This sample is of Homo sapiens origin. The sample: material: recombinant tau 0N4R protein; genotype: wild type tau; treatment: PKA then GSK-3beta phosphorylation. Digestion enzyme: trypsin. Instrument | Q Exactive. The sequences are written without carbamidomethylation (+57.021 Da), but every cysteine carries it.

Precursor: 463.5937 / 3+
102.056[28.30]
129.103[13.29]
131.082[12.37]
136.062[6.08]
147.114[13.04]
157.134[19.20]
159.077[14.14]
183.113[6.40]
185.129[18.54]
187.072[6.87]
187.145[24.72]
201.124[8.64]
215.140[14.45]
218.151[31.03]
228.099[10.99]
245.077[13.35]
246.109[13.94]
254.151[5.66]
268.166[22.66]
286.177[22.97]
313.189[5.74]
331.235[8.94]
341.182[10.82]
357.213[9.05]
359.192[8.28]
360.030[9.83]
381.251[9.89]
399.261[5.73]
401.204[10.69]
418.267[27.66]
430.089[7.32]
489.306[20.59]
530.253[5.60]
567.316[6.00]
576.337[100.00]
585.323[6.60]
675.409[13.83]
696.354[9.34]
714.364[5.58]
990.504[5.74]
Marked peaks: 147.114 = y1 +K, 218.151 = y2 +A, 331.235 = y3 +L, 418.267 = y4 +S, 489.306 = y5 +A, 576.337 = y6 +S, 675.409 = y7 +V, 990.504 = y10 +ADE, 185.129 = b2 +LA, 286.177 = b3 +T, 399.261 = b4 +L, 585.323 = b6 +AD, 714.364 = b7 +E, 129.103 = y1-18, 201.124 = y2-17, 268.166 = b3-18, 381.251 = b4-18, 567.316 = b6-18, 696.354 = b7-18, 157.134 = a2, 131.082 = internal SA-28, 159.077 = internal SA, 187.072 = internal AD, 187.145 = internal TL-28, 215.140 = internal TL, 228.099 = internal SAS-18, 245.077 = internal DE, 246.109 = internal SAS, 357.213 = internal ATLA, 359.192 = internal SASL, 401.204 = internal TLAD, 102.056 = Imm-E
Top candidate: LATLADEVSASLAK
Posterior probability: 0.99
Modified residues: none
Calculated mass: 1387.7559 Da
Precursor error: +2.5 ppm
Bonds covered: 11 of 13
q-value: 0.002
Species: Homo sapiens
Neutral mass: 1387.759 Da
Cleavage: one end was not made by the enzyme